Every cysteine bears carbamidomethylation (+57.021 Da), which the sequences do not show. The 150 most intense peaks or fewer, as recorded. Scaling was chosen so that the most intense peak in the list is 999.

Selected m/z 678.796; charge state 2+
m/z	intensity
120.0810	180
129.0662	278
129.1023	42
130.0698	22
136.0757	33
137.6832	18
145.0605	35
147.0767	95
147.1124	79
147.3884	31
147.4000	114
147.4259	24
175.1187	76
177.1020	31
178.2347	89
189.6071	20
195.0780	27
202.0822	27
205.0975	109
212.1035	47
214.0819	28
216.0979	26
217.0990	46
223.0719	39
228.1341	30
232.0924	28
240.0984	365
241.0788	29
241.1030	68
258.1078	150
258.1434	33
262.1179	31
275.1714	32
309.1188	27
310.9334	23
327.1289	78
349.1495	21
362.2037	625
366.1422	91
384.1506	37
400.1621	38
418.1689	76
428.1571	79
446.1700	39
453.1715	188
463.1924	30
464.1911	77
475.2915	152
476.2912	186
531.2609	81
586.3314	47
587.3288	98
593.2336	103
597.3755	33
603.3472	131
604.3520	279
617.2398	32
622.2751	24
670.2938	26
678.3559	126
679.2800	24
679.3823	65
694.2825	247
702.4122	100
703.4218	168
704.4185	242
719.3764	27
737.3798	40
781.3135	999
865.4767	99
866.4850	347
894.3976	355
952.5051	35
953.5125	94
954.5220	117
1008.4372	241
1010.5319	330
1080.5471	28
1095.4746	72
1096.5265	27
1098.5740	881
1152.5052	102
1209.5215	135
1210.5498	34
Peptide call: FGGSNLSTECER
Chance of being right: 99%
Modifications: only the fixed ones | Formula: C54H85N17O22S | Share of listed intensity explained: 28% | Backbone bonds with an ion: 10 of 11 | Protein match: Ribosomal RNA-processing protein 43 (LOC113508399, A0A7E5X456)
Matched peaks: 175.1187 = y1+, 464.1911 = y3+, 593.2336 = y4+, 694.2825 = y5+, 781.3135 = y6+, 894.3976 = y7+, 1008.4372 = y8+, 1095.4746 = y9+, 1209.5215 = y11+, 205.0975 = b2+, 262.1179 = b3+, 349.1495 = b4+, 463.1924 = b5+, 446.1700 = b5-NH3+, 177.1020 = a2+, 202.0822 = internal GGS, 120.0810 = immonium F

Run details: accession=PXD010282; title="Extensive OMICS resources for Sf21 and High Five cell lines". The study's record names Spodoptera frugiperda and Trichoplusia ni. Recorded for this sample: strain: High Five; material: cells; extract: tryptic peptides, high pH reversed-phase prefractionated; method: MaxQuant Andromeda peak list, HCD FTMS. The protein sample was treated with trypsin for digestion. The software merged each recognised isotope cluster into one peak at charge 1.